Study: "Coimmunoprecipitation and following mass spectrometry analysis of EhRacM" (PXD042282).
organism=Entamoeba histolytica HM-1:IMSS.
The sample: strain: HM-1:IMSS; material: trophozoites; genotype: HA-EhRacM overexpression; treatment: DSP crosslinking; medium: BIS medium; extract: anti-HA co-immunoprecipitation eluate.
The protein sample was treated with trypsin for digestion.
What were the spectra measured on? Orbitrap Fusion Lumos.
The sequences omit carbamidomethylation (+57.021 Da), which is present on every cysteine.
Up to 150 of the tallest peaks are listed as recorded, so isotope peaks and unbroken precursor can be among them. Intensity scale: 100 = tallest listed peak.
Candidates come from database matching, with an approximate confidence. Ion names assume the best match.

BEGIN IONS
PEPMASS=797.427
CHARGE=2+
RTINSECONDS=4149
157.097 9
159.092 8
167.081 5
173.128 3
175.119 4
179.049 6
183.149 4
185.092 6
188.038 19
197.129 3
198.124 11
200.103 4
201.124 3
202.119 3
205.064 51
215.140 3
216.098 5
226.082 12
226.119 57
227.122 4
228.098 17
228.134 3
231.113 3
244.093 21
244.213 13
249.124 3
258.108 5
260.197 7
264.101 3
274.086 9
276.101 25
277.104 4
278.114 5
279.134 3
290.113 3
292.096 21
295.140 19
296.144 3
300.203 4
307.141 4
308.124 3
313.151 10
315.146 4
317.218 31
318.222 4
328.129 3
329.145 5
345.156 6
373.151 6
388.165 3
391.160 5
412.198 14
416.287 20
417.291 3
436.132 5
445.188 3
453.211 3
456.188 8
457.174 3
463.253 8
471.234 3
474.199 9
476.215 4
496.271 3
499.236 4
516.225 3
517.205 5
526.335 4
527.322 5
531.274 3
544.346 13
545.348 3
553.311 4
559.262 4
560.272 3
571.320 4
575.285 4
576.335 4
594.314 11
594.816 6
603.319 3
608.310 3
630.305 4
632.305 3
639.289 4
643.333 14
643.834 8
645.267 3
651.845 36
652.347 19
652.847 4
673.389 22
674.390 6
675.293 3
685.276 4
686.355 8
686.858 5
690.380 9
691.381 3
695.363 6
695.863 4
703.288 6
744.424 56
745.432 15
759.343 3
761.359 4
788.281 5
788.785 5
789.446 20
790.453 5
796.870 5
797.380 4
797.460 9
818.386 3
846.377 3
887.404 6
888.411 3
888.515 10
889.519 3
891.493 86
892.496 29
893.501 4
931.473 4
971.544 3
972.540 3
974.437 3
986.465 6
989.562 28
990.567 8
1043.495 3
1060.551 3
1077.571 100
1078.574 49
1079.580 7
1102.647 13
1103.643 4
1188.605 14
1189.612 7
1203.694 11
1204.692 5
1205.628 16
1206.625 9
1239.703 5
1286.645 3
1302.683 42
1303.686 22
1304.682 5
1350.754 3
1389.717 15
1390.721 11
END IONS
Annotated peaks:
- a2, 216.10
- b2-H2O, 226.08
- b2, 244.09
- b3-H2O, 373.15
- b3, 391.16
- y4, 463.25
- b4-H2O, 474.20
- y5, 576.34
- y6, 690.38
- y6 isotope, 691.38
- y7, 789.45
- y7 isotope, 790.45
- y8, 888.52
- y8 isotope, 889.52
- y9-H2O, 971.54
- y9-H2O isotope, 972.54
- y9, 989.56
- y9 isotope, 990.57
- y10, 1102.65
- y10 isotope, 1103.64
- y11, 1203.69
- y11 isotope, 1204.69
- y12, 1350.75
Best match: ENFTLTVVNLNTTK - 0.90
Modifications: none | Monoisotopic mass: 1592.8410 Da | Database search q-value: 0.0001 | Protein match: Uncharacterized protein (EHI_015420, B1N399) | Location: 730-743 | Organism: Entamoeba histolytica